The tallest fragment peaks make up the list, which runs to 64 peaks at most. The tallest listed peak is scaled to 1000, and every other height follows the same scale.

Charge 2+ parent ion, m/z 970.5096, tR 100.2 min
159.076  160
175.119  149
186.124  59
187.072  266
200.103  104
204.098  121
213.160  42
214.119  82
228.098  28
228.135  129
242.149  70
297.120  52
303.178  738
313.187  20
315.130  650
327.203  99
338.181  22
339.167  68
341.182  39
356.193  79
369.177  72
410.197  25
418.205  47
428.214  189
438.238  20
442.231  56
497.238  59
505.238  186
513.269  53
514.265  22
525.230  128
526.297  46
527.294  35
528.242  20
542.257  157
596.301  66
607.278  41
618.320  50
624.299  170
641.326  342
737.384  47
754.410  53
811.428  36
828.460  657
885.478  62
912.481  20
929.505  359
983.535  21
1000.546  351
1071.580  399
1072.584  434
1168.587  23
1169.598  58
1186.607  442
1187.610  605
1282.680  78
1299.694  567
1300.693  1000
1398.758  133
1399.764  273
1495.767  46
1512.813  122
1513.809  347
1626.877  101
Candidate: DAQLNVLDAATPLLSDGAR
Est. probability: 0.99
Mods: none; Elemental formula: C82H138N24O30; Theoretical neutral mass: 1939.0011 Da; Precursor mass error: +1.8 ppm; Matched intensity: 77%; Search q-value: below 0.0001
Fragment annotation: a_2 = 159.08; y_1 = 175.12; int NV-CO = 186.12; b_2 = 187.07; int AQ = 200.10; int VL = 213.16; int NV = 214.12; int LN = 228.14; int QL = 242.15; b_3-H2O = 297.12; y_3 = 303.18; int AQL = 313.19; b_3 = 315.13; int LNV = 327.20; int AATP = 341.18; int QLN = 356.19; y_4 = 418.21; b_4 = 428.21; int NVLD = 442.23; y_5 = 505.24; a_5 = 514.27; b_5-NH3 = 525.23; y_11-H2O++ = 527.29; b_5 = 542.26; y_6 = 618.32; b_6-NH3 = 624.30; b_6 = 641.33; b_7-NH3 = 737.38; b_7 = 754.41; y_8-NH3 = 811.43; y_8 = 828.46; y_9-NH3 = 912.48; y_9 = 929.51; y_10 = 1000.55; y_11 = 1071.58; y_11 iso1 = 1072.58; y_12-H2O = 1168.59; y_12 = 1186.61; y_12 iso1 = 1187.61; y_13 = 1299.69; y_14 = 1398.76; y_15-NH3 = 1495.77; y_15 = 1512.81

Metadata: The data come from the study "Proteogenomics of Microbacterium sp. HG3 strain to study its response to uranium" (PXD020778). The sample material stems from Microbacterium sp. Sample details: strain: HG3. Digestion enzyme: trypsin. Mass spectrometer used: Q Exactive HF.